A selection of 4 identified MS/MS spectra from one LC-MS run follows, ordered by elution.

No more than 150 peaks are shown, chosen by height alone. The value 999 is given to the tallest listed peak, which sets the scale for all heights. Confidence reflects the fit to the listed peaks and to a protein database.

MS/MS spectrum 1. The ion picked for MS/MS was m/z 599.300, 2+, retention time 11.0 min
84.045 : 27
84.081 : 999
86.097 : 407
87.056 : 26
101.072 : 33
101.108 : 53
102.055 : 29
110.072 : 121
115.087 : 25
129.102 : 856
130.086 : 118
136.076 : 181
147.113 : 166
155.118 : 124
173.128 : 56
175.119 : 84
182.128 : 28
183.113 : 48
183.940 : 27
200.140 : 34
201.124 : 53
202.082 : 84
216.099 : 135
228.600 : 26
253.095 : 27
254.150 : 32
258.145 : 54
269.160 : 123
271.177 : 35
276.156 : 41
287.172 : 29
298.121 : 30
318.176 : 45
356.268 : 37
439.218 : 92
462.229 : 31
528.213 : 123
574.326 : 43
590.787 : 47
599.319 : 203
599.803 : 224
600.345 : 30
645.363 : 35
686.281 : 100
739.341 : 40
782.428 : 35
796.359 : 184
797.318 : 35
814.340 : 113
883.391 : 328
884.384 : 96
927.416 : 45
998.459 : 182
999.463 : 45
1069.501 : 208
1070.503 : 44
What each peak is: y1 +K 147.113, y2 +E 276.156, y3 +Y 439.218, y5 +SC[+57.0215] 686.281, y6 +Q 814.340, y7 +I 927.416, y8 +A 998.459, y9 +A 1069.501, b2 +KA 200.140, b3 +A 271.177, y1-H2O 129.102, y1-NH3 130.086, y2-H2O 258.145, y6-NH3 797.318, b2-H2O 182.128, b2-NH3 183.113, b3-NH3 254.150, a1 101.108, p-NH3++ 590.787, imm. E-H2O 84.045, imm. K-NH3 84.081, imm. L/I 86.097, imm. Q 101.072, imm. E 102.055, imm. Y 136.076, y8 M+1 999.463, y9 M+1 1070.503
Peptide matches:
1) KAAIQSC[+57.0215]YEK (0.99)
Further peaks fit a co-eluting peptide: GGSISGGGYGSGGGK, 2+, precursor 599.28. Ions: b3 202.082, y4 318.176, y6 462.229, y9 739.341, y10 796.359, y11 883.391

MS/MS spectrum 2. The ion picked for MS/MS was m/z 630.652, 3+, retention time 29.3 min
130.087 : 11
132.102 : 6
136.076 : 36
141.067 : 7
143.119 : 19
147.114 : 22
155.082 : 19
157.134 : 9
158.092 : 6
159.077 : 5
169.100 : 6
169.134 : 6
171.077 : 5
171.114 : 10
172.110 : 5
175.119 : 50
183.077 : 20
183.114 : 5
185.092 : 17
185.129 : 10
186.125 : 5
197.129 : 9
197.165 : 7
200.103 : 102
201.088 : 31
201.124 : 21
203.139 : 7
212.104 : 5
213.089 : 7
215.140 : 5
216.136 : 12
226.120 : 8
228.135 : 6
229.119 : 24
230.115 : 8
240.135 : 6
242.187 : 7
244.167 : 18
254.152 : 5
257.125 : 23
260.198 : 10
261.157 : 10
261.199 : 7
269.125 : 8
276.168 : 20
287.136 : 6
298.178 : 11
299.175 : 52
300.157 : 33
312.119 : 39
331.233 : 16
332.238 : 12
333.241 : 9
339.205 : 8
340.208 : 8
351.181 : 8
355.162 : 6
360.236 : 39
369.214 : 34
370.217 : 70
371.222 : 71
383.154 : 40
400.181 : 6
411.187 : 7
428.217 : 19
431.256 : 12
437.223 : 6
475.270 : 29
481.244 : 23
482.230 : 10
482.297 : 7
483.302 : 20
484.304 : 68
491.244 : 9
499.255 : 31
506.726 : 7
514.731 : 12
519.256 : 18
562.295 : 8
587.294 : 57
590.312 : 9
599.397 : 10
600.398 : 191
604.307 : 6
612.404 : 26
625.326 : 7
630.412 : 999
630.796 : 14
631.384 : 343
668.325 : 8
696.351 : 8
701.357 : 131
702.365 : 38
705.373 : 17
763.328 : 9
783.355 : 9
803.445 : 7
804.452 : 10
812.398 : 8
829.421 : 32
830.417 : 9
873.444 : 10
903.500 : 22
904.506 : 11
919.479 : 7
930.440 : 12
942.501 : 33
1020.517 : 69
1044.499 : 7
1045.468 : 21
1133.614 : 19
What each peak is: y1 +R 175.119, y3 +GK 360.236, y4 +D 475.270, y5 +E 604.307, y6 +P 701.357, y6++ 351.181, y7 +Q 829.421, y8 +L 942.501, y12++ 696.351, b2 +QA 200.103, b4 +EA 400.181, b5 +V 499.255, y1-NH3 158.092, y7-NH3 812.398, b2-NH3 183.077, b3-NH3 312.119, b4-NH3 383.154, b5-H2O 481.244, b5-NH3 482.230, b9-H2O 930.440, b10-NH3 1044.499, a2 172.110, internal GTQ-H2O 269.125, internal GTQ 287.136, internal EAV 300.157, internal LQP 339.205, internal QPE 355.162, imm. Y 136.076, y6 M+1 702.365, y7 M+1 830.417
Peptide matches:
1) QAEAVYGTQLQPEDGKR (0.99)

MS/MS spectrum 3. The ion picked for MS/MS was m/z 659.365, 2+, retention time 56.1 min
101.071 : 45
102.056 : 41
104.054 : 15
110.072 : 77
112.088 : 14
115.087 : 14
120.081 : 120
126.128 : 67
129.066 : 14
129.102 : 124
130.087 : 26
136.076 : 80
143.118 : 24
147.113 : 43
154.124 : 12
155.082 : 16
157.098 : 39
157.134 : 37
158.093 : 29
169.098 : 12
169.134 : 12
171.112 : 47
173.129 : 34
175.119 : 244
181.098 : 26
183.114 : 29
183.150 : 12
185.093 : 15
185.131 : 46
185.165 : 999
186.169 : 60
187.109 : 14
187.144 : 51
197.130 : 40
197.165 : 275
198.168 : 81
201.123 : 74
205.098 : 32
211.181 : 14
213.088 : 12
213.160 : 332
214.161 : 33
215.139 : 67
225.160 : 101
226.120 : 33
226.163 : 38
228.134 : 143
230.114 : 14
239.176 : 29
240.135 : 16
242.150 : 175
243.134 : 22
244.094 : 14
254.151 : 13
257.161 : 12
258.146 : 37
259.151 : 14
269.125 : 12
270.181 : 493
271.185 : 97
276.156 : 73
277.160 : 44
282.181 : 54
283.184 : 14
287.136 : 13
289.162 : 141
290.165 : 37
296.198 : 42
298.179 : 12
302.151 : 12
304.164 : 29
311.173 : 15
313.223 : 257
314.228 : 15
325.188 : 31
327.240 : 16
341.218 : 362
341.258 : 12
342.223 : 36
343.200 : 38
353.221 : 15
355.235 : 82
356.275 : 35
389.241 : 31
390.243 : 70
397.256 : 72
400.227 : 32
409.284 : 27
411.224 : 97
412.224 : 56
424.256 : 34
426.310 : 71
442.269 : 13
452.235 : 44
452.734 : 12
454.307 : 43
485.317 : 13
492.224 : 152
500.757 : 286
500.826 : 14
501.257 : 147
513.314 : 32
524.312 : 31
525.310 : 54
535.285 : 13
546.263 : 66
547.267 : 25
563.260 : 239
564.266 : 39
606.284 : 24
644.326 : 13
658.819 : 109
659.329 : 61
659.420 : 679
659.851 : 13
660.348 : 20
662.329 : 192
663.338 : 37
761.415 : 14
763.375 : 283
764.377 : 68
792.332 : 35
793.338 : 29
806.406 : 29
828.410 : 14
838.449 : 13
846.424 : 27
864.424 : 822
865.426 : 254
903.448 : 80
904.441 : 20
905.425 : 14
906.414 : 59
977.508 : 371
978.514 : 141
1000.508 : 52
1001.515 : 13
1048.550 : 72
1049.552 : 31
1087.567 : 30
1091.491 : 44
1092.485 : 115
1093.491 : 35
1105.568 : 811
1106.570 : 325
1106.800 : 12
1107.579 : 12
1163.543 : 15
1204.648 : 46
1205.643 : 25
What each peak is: y1 +R 175.119, y2 +E 304.164, y4 +GM 492.224, y5 +A 563.260, y6 +V 662.329, y7 +T 763.375, y8 +T 864.424, y9 +I 977.508, y10 +A 1048.550, y11 +G 1105.568, b2 +LV 213.160, b3 +G 270.181, b4 +A 341.218, b5 +I 454.307, y1-NH3 158.093, y2-NH3 287.136, y11-H2O 1087.567, a2 185.165, a4 313.223, a5 426.310, internal GA-CO 101.071, internal GA 129.066, internal VG-CO 129.102, internal VA-CO 143.118, internal VG 157.098, internal VA 171.112, internal TV-CO 173.129, internal TV-H2O 183.114, internal IT-CO 187.144, internal IT-H2O 197.130, internal TV 201.123, internal IT 215.139, internal VGA 228.134, internal GAI 242.150, internal GAIT 343.200, imm. E 102.056, imm. M 104.054, imm. R-NH3 112.088, a2 M+1 186.169, b2 M+1 214.161, b3 M+1 271.185, a4 M+1 314.228, b4 M+1 342.223, y5 M+1 564.266, y6 M+1 663.338, y7 M+1 764.377, y8 M+1 865.426, y9 M+1 978.514, y10 M+1 1049.552, y11 M+1 1106.570, y11 M+2 1107.579
Peptide matches:
1) LVGAITTVAGMER (0.99)

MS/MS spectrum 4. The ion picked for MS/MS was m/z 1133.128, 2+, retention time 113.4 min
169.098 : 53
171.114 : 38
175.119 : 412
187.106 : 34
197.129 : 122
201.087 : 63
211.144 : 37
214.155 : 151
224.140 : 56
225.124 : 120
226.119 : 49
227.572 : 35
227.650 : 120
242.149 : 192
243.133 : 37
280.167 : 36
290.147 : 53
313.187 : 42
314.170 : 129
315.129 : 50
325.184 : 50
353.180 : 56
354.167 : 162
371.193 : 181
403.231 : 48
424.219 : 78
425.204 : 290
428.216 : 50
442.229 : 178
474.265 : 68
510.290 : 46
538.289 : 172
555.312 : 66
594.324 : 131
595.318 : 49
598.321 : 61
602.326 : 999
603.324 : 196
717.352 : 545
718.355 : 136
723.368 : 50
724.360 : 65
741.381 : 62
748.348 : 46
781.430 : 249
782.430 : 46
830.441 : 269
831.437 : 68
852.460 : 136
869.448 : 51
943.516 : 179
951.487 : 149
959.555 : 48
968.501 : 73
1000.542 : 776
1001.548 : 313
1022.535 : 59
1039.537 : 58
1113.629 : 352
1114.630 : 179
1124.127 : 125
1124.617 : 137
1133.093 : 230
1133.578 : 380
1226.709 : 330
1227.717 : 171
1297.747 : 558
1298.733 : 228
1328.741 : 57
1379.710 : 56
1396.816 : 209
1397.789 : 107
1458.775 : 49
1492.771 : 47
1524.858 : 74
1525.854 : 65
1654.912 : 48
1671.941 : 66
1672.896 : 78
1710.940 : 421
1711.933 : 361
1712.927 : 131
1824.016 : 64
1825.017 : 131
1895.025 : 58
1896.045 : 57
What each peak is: y1 +R 175.119, y2 +D 290.147, y3 +L 403.231, y4 +A 474.265, y6 +GA 602.326, y7 +D 717.352, y8 +I 830.441, y9 +L 943.516, y10 +G 1000.542, y11 +L 1113.629, y12 +L 1226.709, y13 +A 1297.747, y14 +V 1396.816, y15 +Q 1524.858, y17 +GE 1710.940, y18 +L 1824.016, b2 +QL 242.149, b3 +E 371.193, b4 +A 442.229, b5 +L 555.312, b7 +GE 741.381, b8 +Q 869.448, b9 +V 968.501, b10 +A 1039.537, b2-H2O 224.140, b2-NH3 225.124, b3-H2O 353.180, b3-NH3 354.167, b4-H2O 424.219, b4-NH3 425.204, b5-NH3 538.289, b6-H2O 594.324, b6-NH3 595.318, b7-H2O 723.368, b7-NH3 724.360, b9-NH3 951.487, a2 214.155, p-H2O++ 1124.127, internal LG 171.114, internal EA 201.087, internal LE 243.133, internal GAAL 313.187, internal LEA 314.170, internal GEQ 315.129, internal LGEQ 428.216, y6 M+1 603.324, y7 M+1 718.355, y8 M+1 831.437, y10 M+1 1001.548, y11 M+1 1114.630, y12 M+1 1227.717, y15 M+1 1525.854, y17 M+1 1711.933, y17 M+2 1712.927, y18 M+1 1825.017
Peptide matches:
1) QLEALGEQVALLGLIDGAALDR (0.99)

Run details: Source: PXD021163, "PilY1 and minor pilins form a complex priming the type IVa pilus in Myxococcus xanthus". Organism of origin: Myxococcus xanthus DK 1622. The study asks how PilY1 and four minor pilins contribute to type IVa pilus extension in Myxococcus xanthus. Label-free proteomics was used on whole-cell extracts of cells grown on CTT agar and on pull-downs of tagged PilY1.3 or PilW3 against tagged GFP controls, to find interaction partners within the pilus machine. Conditions of this sample: strain: DK1622 derivative. Proteolytic enzyme: trypsin. Instrument = Q Exactive.